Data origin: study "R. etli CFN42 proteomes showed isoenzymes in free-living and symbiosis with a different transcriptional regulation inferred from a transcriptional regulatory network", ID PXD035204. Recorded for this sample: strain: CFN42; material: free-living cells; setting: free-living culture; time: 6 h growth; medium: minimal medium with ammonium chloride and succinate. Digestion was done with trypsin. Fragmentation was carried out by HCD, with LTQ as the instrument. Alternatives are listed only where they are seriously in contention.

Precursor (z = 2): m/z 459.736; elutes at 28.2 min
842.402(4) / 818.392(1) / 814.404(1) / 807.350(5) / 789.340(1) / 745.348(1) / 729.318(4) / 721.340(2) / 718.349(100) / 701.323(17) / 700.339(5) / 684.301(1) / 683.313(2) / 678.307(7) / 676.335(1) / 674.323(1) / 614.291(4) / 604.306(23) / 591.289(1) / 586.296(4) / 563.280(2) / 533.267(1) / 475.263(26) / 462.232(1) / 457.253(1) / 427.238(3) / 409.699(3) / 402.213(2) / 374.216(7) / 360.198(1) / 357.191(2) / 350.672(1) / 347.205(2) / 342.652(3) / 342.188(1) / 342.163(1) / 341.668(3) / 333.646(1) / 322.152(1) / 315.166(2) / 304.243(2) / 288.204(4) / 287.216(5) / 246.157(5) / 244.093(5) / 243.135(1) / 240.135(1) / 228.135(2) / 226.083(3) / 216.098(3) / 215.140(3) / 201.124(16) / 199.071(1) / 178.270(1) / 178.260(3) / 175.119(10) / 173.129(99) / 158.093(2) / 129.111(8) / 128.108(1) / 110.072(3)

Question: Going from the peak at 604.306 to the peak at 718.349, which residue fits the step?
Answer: Observed difference: 114.043. Matching residue: asparagine (N). Residue mass: 114.043.

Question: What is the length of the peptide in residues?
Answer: 8 residues in total.

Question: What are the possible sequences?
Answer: SLNETQAR
Probability correct: 99%

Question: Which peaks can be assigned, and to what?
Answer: 175.119 y1, 246.157 y2, 374.216 y3, 475.263 y4, 604.306 y5, 718.349 y6, 201.124 b2, 315.166 b3, 158.093 y1-17, 357.191 y3-17, 457.253 y4-18, 586.296 y5-18, 700.339 y6-18, 701.323 y6-17, 350.672 y6-18^2, 814.404 y7-17, 173.129 a2, 216.098 internal NE-28, 226.083 internal NE-18, 228.135 internal LN, 244.093 internal NE

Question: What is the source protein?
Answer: Hypothetical conserved protein (RHE_CH02340, Q2K7R6), residues 853 to 860.